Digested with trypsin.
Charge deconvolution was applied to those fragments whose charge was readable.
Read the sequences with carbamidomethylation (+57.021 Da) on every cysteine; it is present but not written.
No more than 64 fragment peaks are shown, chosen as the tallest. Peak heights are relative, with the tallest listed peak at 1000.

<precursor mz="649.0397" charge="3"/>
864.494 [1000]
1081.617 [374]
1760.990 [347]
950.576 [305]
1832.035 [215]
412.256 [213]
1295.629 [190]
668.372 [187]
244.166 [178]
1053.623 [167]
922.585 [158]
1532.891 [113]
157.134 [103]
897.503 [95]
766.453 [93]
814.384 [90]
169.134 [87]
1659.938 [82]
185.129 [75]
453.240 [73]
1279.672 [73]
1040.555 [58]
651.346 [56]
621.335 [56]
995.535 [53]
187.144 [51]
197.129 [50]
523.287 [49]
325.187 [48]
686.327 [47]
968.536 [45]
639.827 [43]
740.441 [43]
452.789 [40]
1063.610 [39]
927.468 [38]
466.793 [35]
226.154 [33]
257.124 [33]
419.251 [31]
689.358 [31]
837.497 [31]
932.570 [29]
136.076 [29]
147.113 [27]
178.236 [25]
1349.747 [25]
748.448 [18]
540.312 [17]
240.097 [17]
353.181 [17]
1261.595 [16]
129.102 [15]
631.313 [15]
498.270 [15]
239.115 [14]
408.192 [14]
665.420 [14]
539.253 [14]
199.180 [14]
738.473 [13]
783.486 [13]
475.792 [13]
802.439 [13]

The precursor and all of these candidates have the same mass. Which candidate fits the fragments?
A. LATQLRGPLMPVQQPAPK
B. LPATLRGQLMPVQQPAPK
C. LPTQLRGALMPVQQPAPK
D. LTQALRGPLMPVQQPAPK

A.

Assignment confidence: confident, 99%
What each peak is:
129.102,y1-H2O+
147.113,y1+
157.134,a2+
169.134,PV-CO internal
185.129,b2+
197.129,PV internal
226.154,y2-H2O+
244.166,y2+
257.124,QQ internal
325.187,PVQ internal
412.256,y4+
419.251,b8++
466.793,b9-H2O++
475.792,b9++
498.270,y9++
523.287,y5-NH3+
540.312,y5+
621.335,PVQQPA internal
651.346,y6-NH3+
668.372,y6+
740.441,b7+
766.453,y14++
837.497,b8+
864.494,y8+
922.585,a9+
932.570,b9-H2O+
950.576,b9+
995.535,y9+
1053.623,a10+
1063.610,b10-H2O+
1081.617,b10+
1659.938,y15+
1760.990,y16+
1832.035,y17+